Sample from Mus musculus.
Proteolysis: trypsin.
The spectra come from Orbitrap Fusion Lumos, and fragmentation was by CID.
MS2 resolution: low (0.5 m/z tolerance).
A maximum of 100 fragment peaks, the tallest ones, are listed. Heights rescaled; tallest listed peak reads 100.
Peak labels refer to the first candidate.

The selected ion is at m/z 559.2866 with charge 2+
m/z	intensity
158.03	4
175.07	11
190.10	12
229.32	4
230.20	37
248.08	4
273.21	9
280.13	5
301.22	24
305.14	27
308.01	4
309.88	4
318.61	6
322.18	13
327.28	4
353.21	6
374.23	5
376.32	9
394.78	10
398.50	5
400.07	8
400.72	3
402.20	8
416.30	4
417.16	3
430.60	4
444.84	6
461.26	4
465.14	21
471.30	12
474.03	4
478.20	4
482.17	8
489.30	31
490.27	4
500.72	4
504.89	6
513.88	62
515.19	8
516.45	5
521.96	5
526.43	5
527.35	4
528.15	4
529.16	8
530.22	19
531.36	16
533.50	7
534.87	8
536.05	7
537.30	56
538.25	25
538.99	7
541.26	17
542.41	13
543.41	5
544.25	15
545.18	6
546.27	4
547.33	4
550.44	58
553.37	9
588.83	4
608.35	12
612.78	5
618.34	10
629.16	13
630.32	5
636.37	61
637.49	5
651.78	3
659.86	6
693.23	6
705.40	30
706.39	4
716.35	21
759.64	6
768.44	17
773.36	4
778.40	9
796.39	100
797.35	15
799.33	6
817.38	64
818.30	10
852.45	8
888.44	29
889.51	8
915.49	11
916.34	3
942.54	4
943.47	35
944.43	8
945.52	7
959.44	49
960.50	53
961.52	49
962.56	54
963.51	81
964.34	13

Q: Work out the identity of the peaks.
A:
m/z 175.07: y1
m/z 273.21: a1
m/z 301.22: b1
m/z 305.14: y2-NH3
m/z 322.18: y2
m/z 374.23: a2
m/z 402.20: b2
m/z 461.26: a3
m/z 465.14: y3-NH3
m/z 471.30: b3-H2O
m/z 482.17: y3
m/z 489.30: b3
m/z 490.27: b3 13C
m/z 550.44: precursor-H2O++
m/z 608.35: a4
m/z 618.34: b4-H2O
m/z 629.16: y4
m/z 630.32: y4 13C
m/z 636.37: b4
m/z 637.49: b4 13C
m/z 716.35: y5
m/z 768.44: a5
m/z 778.40: b5-H2O
m/z 796.39: b5
m/z 797.35: b5 13C
m/z 799.33: y6-H2O
m/z 817.38: y6
m/z 818.30: y6 13C
m/z 915.49: a6
m/z 943.47: b6
m/z 944.43: b6 13C

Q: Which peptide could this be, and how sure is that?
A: [TMT6plex]-ATSFC[Carbamidomethyl]FR (prob. 0.99)

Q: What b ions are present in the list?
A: b1, b2, b3, b4, b5 and b6.

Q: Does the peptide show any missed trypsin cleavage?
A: No site was missed.